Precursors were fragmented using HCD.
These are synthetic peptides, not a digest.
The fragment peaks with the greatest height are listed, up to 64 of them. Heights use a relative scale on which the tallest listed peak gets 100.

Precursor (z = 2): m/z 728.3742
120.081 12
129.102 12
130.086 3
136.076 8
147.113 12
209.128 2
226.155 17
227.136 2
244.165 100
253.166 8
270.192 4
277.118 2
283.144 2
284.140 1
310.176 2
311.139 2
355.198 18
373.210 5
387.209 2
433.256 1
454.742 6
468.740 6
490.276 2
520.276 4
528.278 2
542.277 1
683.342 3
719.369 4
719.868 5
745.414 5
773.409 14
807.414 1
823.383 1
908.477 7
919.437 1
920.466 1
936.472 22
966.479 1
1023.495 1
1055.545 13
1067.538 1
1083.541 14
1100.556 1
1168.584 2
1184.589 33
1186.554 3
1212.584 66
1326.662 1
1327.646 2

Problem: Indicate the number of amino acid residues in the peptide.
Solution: 11 residues long.

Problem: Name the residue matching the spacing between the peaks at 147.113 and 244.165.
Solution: The spacing of 97.052 matches proline (P), whose residue mass is 97.053.

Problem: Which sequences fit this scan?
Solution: IRYGPWYFEPK, confident

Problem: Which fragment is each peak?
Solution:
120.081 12 immonium F
129.102 12 y1-H2O
130.086 3 y1-NH3
136.076 8 immonium Y
147.113 12 y1
209.128 2 n/a
226.155 17 y2-H2O
227.136 2 y2-NH3
244.165 100 y2
253.166 8 b2-NH3
270.192 4 b2
277.118 2 int. FE
283.144 2 int. YF-CO
284.140 1 int. PW
310.176 2 n/a
311.139 2 int. YF
355.198 18 y3-H2O
373.210 5 y3
387.209 2 b6²⁺
433.256 1 b3
454.742 6 n/a
468.740 6 b7²⁺
490.276 2 b4
520.276 4 y4
528.278 2 n/a
542.277 1 b8²⁺
683.342 3 y5
719.369 4 parent-H2O²⁺
719.868 5 parent-NH3²⁺
745.414 5 a6
773.409 14 b6
807.414 1 n/a
823.383 1 n/a
908.477 7 a7
919.437 1 n/a
920.466 1 n/a
936.472 22 b7
966.479 1 y7
1023.495 1 y8
1055.545 13 a8
1067.538 1 n/a
1083.541 14 b8
1100.556 1 n/a
1168.584 2 n/a
1184.589 33 a9
1186.554 3 y9
1212.584 66 b9
1326.662 1 n/a
1327.646 2 n/a